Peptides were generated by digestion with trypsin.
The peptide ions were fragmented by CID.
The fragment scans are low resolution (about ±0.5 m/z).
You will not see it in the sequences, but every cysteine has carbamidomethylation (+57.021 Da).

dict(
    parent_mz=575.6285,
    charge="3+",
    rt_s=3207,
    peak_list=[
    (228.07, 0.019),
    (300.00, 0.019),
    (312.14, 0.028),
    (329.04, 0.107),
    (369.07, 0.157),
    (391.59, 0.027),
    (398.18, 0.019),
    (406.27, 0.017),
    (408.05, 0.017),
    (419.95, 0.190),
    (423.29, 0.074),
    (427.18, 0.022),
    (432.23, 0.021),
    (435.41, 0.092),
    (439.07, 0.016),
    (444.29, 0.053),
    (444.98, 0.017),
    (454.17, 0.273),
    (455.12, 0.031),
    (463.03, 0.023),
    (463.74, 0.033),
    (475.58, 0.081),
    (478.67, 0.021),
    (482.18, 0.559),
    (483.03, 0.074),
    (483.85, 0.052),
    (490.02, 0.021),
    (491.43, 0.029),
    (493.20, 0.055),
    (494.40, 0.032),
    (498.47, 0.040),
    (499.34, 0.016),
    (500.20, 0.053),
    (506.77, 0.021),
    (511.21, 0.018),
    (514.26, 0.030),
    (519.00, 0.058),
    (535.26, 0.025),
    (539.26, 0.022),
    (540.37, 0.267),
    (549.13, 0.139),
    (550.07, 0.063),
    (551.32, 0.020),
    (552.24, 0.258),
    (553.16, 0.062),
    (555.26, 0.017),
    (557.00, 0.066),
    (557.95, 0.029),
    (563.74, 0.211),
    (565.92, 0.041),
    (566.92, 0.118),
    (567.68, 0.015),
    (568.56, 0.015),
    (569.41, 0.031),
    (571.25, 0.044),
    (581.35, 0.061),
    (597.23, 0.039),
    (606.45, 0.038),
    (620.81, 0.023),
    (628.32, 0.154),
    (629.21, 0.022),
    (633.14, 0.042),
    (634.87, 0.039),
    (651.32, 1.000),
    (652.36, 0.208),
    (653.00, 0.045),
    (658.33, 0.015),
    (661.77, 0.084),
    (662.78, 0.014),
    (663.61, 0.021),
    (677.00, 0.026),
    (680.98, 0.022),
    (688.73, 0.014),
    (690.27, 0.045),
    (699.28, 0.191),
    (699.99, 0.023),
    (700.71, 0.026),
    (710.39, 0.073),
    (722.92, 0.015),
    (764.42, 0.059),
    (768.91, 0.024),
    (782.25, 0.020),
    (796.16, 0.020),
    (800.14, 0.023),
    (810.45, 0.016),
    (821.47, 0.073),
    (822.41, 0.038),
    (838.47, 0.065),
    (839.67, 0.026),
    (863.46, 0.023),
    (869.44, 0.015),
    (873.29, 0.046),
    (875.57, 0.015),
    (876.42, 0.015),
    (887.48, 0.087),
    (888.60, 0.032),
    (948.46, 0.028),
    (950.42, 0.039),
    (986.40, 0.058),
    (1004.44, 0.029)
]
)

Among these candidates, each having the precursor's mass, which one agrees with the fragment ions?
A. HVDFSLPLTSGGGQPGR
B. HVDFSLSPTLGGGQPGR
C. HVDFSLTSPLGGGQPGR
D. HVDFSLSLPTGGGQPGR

Answer: C

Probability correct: 99%
Labelled peaks: [(329.04, "y3+"), (419.95, "y9++"), (435.41, "b8-H2O++"), (454.17, "y10-H2O++"), (514.26, "y5+"), (540.37, "b10-H2O++"), (549.13, "b10++"), (571.25, "y6+"), (628.32, "y7+"), (629.21, "y7+ iso1"), (699.28, "b6+"), (838.47, "y9+"), (887.48, "b8+"), (888.60, "b8+ iso1")]